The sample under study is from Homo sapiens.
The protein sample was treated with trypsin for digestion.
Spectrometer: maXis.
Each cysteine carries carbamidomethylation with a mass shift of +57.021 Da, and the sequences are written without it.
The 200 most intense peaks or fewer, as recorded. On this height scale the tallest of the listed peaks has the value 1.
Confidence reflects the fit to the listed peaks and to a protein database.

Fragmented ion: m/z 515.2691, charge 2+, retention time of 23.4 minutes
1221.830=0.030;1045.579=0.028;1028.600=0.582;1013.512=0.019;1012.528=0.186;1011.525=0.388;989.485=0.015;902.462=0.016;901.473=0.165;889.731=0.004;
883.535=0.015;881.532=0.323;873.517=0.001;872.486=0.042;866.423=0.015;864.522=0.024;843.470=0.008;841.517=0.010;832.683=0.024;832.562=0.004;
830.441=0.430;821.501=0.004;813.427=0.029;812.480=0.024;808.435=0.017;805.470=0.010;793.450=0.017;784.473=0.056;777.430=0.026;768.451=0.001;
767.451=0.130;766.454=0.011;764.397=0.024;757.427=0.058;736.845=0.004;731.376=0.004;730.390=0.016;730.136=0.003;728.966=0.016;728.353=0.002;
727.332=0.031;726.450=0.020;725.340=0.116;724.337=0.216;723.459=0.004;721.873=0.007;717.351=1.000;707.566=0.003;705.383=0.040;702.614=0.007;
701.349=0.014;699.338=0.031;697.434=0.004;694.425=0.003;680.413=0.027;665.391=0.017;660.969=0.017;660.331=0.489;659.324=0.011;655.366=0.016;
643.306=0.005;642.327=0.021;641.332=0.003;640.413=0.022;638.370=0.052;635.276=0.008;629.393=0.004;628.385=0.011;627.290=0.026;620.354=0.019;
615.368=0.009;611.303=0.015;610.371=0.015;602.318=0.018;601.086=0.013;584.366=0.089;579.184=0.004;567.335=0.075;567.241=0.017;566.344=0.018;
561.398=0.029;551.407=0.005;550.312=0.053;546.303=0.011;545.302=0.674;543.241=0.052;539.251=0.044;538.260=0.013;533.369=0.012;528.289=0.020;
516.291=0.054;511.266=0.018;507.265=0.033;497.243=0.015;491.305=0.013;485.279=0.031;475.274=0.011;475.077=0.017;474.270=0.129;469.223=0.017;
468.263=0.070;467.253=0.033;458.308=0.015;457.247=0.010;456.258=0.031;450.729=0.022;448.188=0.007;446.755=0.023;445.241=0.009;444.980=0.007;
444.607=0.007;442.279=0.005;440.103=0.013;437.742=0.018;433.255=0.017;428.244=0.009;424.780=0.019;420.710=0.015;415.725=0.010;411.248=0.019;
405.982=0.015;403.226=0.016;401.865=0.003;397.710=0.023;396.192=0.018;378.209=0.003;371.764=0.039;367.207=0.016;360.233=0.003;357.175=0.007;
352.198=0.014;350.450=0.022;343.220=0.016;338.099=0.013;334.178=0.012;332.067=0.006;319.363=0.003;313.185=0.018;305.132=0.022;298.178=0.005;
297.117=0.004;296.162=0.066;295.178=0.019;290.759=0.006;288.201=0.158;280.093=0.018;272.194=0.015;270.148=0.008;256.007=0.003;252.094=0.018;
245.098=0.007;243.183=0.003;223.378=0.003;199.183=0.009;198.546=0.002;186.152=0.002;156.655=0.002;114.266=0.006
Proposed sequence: QALGDAADIR (prob. 0.99)
PTMs: none
Chemical formula: C42H72N14O16
Monoisotopic mass: 1028.5251 Da
Error: -1.4 ppm
Bonds covered: 8 of 9
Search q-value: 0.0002
Precursor neutral mass: 1028.524 Da
Peaks accounted for:
288.201  y2
295.178  b3-H2O
296.162  b3-NH3
313.185  b3
352.198  b4-H2O
357.175  internal-ALGD
403.226  y3
415.725  y8 2+
456.258  y4-H2O
457.247  y4-NH3
474.270  y4
475.274  y4 iso1
538.260  b6-H2O
539.251  b6-NH3
545.302  y5
546.303  y5 iso1
642.327  y6-H2O
643.306  y6-NH3
660.331  y6
699.338  y7-H2O
717.351  y7
724.337  b8-H2O
725.340  b8-H2O iso1
830.441  y8
901.473  y9